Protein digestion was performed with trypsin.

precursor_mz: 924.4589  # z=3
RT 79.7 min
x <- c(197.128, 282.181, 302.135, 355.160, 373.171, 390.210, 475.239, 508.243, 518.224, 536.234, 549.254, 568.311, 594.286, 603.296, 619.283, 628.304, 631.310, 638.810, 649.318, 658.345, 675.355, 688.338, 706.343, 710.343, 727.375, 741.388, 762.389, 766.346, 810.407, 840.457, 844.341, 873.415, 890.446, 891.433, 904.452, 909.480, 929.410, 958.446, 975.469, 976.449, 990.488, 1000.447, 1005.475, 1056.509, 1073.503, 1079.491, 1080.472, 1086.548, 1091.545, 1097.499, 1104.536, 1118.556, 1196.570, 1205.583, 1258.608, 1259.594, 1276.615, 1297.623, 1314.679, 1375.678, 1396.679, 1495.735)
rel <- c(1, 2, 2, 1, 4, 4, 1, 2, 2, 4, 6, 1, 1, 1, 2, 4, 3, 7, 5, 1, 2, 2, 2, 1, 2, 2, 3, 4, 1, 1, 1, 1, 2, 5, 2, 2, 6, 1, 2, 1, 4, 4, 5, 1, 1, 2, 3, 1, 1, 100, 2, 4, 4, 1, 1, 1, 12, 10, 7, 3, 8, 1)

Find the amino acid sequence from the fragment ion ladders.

A neutral mass of 2770.355 Da follows from the precursor at m/z 924.4589 with charge 3+.

The y-ion series, read from the C-terminus, with a start of 19.018 (water plus a proton):
y? 390.210: +371.192 = an unassigned stretch
y? 619.283: +229.073 = a mass that would fit D + N
y? 766.346: +147.063 = F
y? 929.410: +163.064 = Y
y? 1000.447: +71.037 = A
y? 1097.499: +97.052 = P
y? 1196.570: +99.071 = V
y? 1297.623: +101.053 = T
y? 1396.679: +99.056 = V
y? 1495.735: +99.056 = V
Taking the last y ion from MH+ leaves 1275.63 = an unassigned stretch

b ions: N-terminus first, starting mass one proton (1.007):
b? 302.135: +301.128 = an unassigned stretch
b? 373.171: +71.036 = A
b? 536.234: +163.063 = Y
b? 649.318: +113.084 = L/I
b? 706.343: +57.025 = G
b? 891.433: +185.090 = a mass that would fit A + N, or G + Q
b? 990.488: +99.055 = V
b? 1091.545: +101.057 = T
b? 1205.583: +114.038 = N
b? 1276.615: +71.032 = A
b? 1375.678: +99.063 = V

From these steps alone: [gap 301.128]AYLG[gap 185.090]VTNAVVTVPAYF[gap 229.073][gap 371.192]. L stands for leucine or isoleucine, which have the same mass.

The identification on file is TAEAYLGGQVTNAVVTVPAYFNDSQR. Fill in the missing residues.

TAE weighs 301.127, for the gap of 301.128.
GQ weighs 185.080, for the gap of 185.090.
ND weighs 229.070, for the gap of 229.073.
SQR weighs 371.192, for the gap of 371.192.
Peptide mass: 2770.356 Da (calculated).

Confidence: 0.99
Fragment assignments: 1097.499 y9 | 1276.615 b13 | 1297.623 y11 | 1396.679 y12 | 549.254 y9++ | 929.410 y7 | 649.318 b6 | 891.433 b9 | 390.210 y3 | 1118.556 y21++ | 1196.570 y10 | 536.234 b5 | 766.346 y6 | 373.171 b4 | 990.488 b10 | 1000.447 y8 | 631.310 b6-H2O | 1080.472 y9-NH3 | 1375.678 b14 | 518.224 b5-H2O | 302.135 b3 | 688.338 b7-H2O | 1079.491 y9-H2O | 619.283 y5 | 706.343 b7 | 508.243 a5 | 1091.545 b11 | 1495.735 y13 | 873.415 b9-H2O | 197.128 int(VP) | 1258.608 b13-H2O | 1259.594 b13-NH3 | 1205.583 b12 | 355.160 b4-H2O